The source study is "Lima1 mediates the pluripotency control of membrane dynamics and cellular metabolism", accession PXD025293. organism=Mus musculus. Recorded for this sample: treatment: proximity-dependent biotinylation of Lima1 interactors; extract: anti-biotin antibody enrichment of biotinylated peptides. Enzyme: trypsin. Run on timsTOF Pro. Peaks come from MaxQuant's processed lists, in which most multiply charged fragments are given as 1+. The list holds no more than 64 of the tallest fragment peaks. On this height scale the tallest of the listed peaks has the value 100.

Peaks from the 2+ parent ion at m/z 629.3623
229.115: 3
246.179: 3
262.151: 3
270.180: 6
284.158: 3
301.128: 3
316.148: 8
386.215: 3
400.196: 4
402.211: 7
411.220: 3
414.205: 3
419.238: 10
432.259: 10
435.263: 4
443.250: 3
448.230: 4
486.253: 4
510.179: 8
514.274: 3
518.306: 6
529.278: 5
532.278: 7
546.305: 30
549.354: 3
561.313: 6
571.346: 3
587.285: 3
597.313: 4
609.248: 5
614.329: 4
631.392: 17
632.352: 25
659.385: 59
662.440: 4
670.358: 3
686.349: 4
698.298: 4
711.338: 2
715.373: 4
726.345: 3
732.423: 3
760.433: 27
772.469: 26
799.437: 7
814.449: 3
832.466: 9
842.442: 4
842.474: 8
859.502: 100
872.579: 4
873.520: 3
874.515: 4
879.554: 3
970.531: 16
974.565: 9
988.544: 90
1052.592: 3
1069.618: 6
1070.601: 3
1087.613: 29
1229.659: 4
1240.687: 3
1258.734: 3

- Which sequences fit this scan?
  GIVESILNWVK
Estimated confidence: 99%

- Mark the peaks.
  int. VE at 229.115, y(2) at 246.179, b(3) at 270.180, int. NW at 301.128, int. VES at 316.148, int. NWV at 400.196, y(3) at 432.259, int. ESIL at 443.250, b(5) at 486.253, y(4)-NH3 at 529.278, y(4) at 546.305, y(5) at 659.385, y(6) at 772.469, y(7)-NH3 at 842.474, y(7) at 859.502, y(8)-H2O at 970.531, y(8) at 988.544, y(9) at 1087.613

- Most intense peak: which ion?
  The annotation at m/z 859.502 is y(7), which stands for the last 7 residues (SILNWVK), charge 1+.

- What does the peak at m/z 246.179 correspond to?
  The signal at m/z 246.179 corresponds to y(2), namely the last 2 residues (VK), charge 1+.

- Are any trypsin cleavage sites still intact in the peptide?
  Missed cleavages: none.

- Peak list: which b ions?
  b3 and b5.